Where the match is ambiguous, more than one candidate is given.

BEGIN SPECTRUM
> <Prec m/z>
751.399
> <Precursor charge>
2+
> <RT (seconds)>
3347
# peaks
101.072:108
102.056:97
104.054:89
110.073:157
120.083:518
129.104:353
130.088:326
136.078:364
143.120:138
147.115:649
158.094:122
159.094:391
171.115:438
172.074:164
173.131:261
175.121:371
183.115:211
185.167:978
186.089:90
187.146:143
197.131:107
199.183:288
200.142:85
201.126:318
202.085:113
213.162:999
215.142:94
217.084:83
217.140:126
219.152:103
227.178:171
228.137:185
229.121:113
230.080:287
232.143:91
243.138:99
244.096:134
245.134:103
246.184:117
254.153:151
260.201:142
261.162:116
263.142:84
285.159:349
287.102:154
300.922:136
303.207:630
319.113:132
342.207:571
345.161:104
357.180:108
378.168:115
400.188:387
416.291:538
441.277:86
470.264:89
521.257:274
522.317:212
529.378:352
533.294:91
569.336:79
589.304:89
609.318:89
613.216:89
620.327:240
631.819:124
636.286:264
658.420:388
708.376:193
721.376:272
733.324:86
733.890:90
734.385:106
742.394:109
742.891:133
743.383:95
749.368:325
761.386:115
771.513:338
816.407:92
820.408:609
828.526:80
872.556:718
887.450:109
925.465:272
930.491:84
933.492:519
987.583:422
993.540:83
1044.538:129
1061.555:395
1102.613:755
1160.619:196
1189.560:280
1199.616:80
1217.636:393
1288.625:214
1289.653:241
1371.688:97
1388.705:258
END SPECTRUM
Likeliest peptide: LGNDN[Deamidated]DTLEILGVK (confident)
PTMs: deamidation on N5
Backbone bonds with an ion: 13 of 13
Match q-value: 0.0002
Source protein: HPr kinase/phosphorylase (hprK, A0AB35FYP4)
Taxon: Leuconostoc gelidum
Observed mass: 1500.783 Da
Order taken from the database: none
What each peak is: y1 147.115; y2 246.184; y3 303.207; y4 416.291; y5 529.378; y6 658.420; y7 771.513; y8 872.556; y9 987.583; y10 1102.613; y11 1217.636; y13 1388.705; b2 171.115; b3 285.159; b4 400.188; y1-H2O 129.104; y1-NH3 130.088; y13-NH3 1371.688; b6-NH3 613.216; a2 143.120; p-H2O++ 742.394; p-NH3++ 742.891; internal-GND 287.102; E immonium 102.056

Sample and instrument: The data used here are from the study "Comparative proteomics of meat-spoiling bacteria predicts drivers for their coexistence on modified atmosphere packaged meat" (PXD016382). Experimental condition: material: bacterial cells; medium: meat simulation medium; time: exponential growth phase. The digest was prepared with trypsin. Instrument used: Q Exactive HF-X. Fragmentation used: HCD.